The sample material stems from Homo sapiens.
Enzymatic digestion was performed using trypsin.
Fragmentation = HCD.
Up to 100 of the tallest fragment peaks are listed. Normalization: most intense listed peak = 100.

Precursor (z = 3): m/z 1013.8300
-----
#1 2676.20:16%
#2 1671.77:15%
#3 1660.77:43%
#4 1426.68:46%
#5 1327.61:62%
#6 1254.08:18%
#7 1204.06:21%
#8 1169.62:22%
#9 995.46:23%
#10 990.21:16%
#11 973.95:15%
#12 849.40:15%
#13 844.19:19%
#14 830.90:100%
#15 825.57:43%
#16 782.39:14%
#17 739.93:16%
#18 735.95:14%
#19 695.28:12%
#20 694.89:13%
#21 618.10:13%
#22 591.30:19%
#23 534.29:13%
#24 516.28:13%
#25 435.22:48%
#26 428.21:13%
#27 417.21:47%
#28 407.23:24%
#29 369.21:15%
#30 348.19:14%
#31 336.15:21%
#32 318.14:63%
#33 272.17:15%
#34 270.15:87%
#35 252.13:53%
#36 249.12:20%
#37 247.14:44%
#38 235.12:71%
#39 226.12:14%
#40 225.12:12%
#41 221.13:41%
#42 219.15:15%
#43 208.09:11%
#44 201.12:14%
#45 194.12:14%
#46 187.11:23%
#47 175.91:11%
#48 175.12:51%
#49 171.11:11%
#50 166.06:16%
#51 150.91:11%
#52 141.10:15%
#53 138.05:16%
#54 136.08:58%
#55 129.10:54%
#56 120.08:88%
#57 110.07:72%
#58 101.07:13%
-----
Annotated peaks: 175.12 y1, 591.30 y4, 995.46 y7, 1327.61 y10, 1426.68 y11, 782.39 y12^2, 1660.77 y13, 830.90 y13^2, 1204.06 y20^2, 187.11 b2, 435.22 b4, 534.29 b5, 270.15 b3-H2O, 417.21 b4-H2O, 516.28 b5-H2O, 201.12 int TV, 219.15 int FV-CO, 221.13 int TF-CO, 235.12 int PH, 247.14 int FV, 249.12 int TF, 318.14 int STF-H2O, 336.15 int STF, 348.19 int TFV, 101.07 imm. Q, 110.07 imm. H, 120.08 imm. F
Interpretation: VSTFVVSTVN(deam)TQDPHVNAFFQEC(cam)QKR
Posterior probability: 35%
Competing matches: VSTFVVSTVNTQDPHVNAFFQEC(cam)QKR with an M+1 precursor (30%); VSTFVVSTVNTQ(deam)DPHVNAFFQEC(cam)QKR (25%)
Organism: Homo sapiens
Precursor neutral mass: 3038.468 Da